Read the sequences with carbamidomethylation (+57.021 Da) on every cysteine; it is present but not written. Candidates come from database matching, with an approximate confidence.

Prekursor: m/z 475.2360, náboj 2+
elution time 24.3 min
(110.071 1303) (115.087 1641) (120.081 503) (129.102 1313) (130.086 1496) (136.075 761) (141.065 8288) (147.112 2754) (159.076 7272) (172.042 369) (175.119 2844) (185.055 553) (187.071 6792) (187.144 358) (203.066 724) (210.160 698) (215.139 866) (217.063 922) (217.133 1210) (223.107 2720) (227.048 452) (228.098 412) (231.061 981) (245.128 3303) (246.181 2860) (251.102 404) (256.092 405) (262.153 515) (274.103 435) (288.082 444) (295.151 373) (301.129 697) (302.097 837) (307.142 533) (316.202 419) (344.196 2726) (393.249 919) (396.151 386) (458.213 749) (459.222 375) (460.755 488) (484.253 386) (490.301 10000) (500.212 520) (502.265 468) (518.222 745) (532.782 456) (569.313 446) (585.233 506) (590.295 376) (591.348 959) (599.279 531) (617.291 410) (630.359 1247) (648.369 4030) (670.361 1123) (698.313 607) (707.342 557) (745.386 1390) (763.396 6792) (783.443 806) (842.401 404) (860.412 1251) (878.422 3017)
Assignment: ADDGTPFVK (firm)
Modified residues: none; Calculated mass: 948.4553 Da; Precursor mass error: +2.3 ppm; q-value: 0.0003; Protein match: Fructose-bisphosphate aldolase (LOC116288771, A0A6P8H7K2); Residues whose order the peaks leave open: none
What each peak is: 490.301 [y4], 159.076 [a2], 187.071 [b2], 763.396 [y7], 648.369 [y6], 245.128 [int. PF], 878.422 [y8], 246.181 [y2], 147.112 [y1], 344.196 [int. PFV], 130.086 [y1-NH3], 745.386 [y7-H2O], 129.102 [y1-H2O], 860.412 [y8-H2O], 630.359 [y6-H2O], 217.133 [int. PF-CO], 231.061 [int. DD], 591.348 [y5], 393.249 [y3], 302.097 [b3], 203.066 [int. DD-CO], 120.081 [imm(F)], 288.082 [int. DDG], 274.103 [a3]

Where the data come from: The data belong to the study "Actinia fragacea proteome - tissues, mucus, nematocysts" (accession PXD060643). The sample is from Actinia fragacea. The sample: extract: SDT buffer protein extract, trypsin digest. Cleaved with trypsin. The spectra were recorded on Q Exactive HF.